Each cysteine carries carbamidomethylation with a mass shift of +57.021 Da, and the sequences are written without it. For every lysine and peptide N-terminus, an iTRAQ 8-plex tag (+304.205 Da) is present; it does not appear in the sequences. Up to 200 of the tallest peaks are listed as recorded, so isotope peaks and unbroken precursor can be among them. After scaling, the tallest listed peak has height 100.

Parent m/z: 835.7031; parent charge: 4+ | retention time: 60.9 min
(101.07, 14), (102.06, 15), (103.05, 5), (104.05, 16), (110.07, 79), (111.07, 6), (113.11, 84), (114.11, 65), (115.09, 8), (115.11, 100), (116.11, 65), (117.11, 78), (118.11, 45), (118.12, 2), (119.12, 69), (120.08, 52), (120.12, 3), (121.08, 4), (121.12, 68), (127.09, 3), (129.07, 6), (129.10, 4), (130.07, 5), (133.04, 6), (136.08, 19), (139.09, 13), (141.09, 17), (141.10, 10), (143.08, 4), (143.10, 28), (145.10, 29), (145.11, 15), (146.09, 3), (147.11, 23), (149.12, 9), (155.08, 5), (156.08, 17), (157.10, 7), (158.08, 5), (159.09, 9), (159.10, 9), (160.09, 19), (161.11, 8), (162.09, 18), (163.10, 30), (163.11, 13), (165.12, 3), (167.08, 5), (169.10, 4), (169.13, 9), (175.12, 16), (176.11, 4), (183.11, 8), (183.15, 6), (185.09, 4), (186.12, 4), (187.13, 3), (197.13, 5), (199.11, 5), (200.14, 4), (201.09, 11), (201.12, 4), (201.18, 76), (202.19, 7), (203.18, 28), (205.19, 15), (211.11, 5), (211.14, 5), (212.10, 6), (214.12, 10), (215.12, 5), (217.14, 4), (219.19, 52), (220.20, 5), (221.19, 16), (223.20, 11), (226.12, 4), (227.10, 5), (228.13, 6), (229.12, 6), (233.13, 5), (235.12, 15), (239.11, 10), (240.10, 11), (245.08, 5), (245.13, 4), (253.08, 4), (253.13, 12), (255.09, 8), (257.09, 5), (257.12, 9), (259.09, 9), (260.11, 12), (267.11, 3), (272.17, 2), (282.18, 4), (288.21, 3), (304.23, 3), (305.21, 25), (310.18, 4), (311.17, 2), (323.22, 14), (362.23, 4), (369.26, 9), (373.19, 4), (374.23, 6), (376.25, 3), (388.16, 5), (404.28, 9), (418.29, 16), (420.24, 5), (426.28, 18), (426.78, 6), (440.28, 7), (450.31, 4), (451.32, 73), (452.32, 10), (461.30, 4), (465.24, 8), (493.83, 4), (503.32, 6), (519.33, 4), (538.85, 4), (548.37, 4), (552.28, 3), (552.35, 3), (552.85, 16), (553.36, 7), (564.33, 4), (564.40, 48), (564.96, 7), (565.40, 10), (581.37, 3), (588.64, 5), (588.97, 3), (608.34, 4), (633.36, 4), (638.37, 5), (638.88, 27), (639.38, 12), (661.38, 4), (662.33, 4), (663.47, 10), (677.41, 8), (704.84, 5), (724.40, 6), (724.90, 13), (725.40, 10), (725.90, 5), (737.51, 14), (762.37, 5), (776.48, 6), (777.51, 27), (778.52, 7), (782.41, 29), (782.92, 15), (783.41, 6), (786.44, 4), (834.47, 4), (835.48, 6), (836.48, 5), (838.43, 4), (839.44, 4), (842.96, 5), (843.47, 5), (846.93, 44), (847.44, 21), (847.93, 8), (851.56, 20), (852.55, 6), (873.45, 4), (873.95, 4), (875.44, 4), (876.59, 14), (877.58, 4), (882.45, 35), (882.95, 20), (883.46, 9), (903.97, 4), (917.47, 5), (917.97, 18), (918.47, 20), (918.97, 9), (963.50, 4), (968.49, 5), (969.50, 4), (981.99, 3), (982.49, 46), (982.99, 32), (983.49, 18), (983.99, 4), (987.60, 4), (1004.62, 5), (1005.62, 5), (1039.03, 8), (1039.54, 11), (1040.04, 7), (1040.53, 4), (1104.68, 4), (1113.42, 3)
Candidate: KNPGVGN[Deamidated]GDDEAAELMQQVNVLK 0.98
Modified residues: deamidation on N7; Calculated monoisotopic mass: 3338.7908 Da; Precursor error: -2.3 ppm; Explained intensity: 52%; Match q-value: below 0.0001; Protein's organism: Homo sapiens; Precursor neutral mass: 3338.783 Da; Order taken from the database: P3-G4, G6-N7, G8-D9, M16-V19
Peak identities:
| m/z | ion |
|---|---|
| 101.07 | imm. Q |
| 102.06 | imm. E |
| 104.05 | imm. M |
| 113.11 | tag reporter |
| 114.11 | tag reporter |
| 115.11 | tag reporter |
| 116.11 | tag reporter |
| 117.11 | tag reporter |
| 118.11 | tag reporter |
| 118.12 | tag reporter |
| 119.12 | tag reporter |
| 120.12 | tag reporter |
| 121.12 | tag reporter |
| 214.12 | int. GVG |
| 305.21 | whole tag |
| 311.17 | int. PGVG |
| 369.26 | b1 2+ |
| 373.19 | int. LMQ |
| 388.16 | int. MQQ |
| 426.28 | b2 2+ |
| 426.78 | b2 2+ isotope |
| 451.32 | y1 |
| 452.32 | y1 isotope |
| 503.32 | b4 2+ |
| 552.85 | b5 2+ |
| 553.36 | b5 2+ isotope |
| 564.40 | y2 |
| 565.40 | y2 isotope |
| 638.88 | b7 2+ |
| 639.38 | b7 2+ isotope |
| 663.47 | y3 |
| 724.90 | b9 2+ |
| 725.40 | b9 2+ isotope |
| 725.90 | b9 2+ 2nd isotope |
| 737.51 | b1 |
| 777.51 | y4 |
| 778.52 | y4 isotope |
| 782.41 | b10 2+ |
| 782.92 | b10 2+ isotope |
| 783.41 | b10 2+ 2nd isotope |
| 846.93 | b11 2+ |
| 847.44 | b11 2+ isotope |
| 847.93 | b11 2+ 2nd isotope |
| 851.56 | b2 |
| 873.45 | b12-H2O 2+ |
| 882.45 | b12 2+ |
| 882.95 | b12 2+ isotope |
| 883.46 | b12 2+ 2nd isotope |
| 917.97 | b13 2+ |
| 918.47 | b13 2+ isotope |
| 918.97 | b13 2+ 2nd isotope |
| 982.49 | b14 2+ |
| 982.99 | b14 2+ isotope |
| 983.49 | b14 2+ 2nd isotope |
| 983.99 | b14 2+ 3rd isotope |
| 1039.03 | b15 2+ |
| 1039.54 | b15 2+ isotope |
| 1040.04 | b15 2+ 2nd isotope |

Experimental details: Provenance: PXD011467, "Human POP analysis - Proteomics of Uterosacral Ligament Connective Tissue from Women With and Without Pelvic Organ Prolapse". Material from Homo sapiens was analysed. Experimental condition: material: uterosacral ligament connective tissue. Digestion enzyme: trypsin. Which instrument? Q Exactive.